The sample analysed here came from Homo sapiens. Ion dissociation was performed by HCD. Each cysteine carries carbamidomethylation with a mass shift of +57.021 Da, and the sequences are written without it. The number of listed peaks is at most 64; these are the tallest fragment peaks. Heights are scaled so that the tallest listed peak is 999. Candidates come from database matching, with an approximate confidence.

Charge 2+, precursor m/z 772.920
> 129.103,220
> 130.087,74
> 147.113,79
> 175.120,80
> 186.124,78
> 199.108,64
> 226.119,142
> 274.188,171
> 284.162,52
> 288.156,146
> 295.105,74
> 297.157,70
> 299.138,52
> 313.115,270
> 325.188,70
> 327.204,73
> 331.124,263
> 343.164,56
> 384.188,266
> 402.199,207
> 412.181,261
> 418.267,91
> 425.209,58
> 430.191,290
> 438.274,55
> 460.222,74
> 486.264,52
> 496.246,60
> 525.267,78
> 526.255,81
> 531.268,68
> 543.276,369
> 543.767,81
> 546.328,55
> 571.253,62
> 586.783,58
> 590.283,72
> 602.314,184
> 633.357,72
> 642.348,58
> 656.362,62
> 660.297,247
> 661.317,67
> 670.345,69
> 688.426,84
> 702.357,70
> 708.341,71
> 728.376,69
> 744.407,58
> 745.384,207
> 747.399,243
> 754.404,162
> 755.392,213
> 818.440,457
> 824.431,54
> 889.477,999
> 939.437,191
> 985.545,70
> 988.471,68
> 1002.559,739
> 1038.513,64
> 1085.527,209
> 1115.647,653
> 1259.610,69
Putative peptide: ESNVLIAANSQGTIK, confident
PTMs: none; Monoisotopic mass: 1543.8206 Da; Backbone bonds with an ion: 10 of 14; Protein match: E3 ubiquitin-protein ligase COP1 (COP1, Q8NHY2); Observed mass: 1543.825 Da
Matched peaks:
| m/z | ion |
|---|---|
| 129.103 | y1-18 |
| 130.087 | y1-17 |
| 147.113 | y1 |
| 313.115 | b3-18 |
| 327.204 | int. NVL |
| 331.124 | b3 |
| 402.199 | a4 |
| 412.181 | b4-18 |
| 418.267 | y4 |
| 430.191 | b4 |
| 525.267 | b5-18 |
| 526.255 | b5-17 |
| 543.276 | b5 |
| 546.328 | y5 |
| 633.357 | y6 |
| 656.362 | b6 |
| 747.399 | y7 |
| 818.440 | y8 |
| 889.477 | y9 |
| 985.545 | y10-17 |
| 1002.559 | y10 |
| 1115.647 | y11 |